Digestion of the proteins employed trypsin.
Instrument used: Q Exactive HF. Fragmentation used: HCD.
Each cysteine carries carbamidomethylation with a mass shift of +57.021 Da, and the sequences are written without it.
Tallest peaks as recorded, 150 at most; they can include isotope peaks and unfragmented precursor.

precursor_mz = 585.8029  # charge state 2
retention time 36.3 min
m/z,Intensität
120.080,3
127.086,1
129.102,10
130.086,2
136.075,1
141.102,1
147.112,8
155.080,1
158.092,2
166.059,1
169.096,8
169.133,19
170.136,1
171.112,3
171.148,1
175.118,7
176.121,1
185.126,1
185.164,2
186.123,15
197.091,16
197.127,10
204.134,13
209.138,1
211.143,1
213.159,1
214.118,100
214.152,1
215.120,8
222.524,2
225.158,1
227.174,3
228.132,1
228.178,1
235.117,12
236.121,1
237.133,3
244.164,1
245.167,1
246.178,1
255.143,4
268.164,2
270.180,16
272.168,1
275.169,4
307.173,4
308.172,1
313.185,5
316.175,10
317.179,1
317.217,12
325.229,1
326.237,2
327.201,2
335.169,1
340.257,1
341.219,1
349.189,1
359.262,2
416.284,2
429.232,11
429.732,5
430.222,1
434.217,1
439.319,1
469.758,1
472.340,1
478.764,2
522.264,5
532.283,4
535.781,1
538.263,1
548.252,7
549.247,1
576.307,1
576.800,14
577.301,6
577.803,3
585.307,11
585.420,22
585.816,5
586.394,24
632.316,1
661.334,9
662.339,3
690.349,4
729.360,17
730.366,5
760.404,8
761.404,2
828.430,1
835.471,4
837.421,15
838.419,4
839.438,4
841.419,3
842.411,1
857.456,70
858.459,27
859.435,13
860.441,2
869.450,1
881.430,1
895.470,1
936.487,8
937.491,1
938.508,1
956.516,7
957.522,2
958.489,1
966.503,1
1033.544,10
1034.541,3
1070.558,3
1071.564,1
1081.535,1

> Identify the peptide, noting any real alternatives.
HPVFGTPYPR, high

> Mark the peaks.
immonium F	120.080
immonium Y	136.075
y1-NH3	158.092
y1	175.118
y1 iso1	176.121
b2	235.117
b2 iso1	236.121
y2-NH3	255.143
y2	272.168
b3-H2O	316.175
b3-H2O iso1	317.179
y4	532.283
parent-H2O²⁺	576.800
parent-H2O²⁺ iso1	577.301
parent-H2O²⁺ iso2	577.803
y6	690.349
y7	837.421
y7 iso1	838.419
b8-H2O	881.430
y8	936.487
y8 iso1	937.491
y9	1033.544
y9 iso1	1034.541

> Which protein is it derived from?
Arginine-glutamic acid dipeptide repeats protein (Rere, Q80TZ9), residues 1484 to 1493.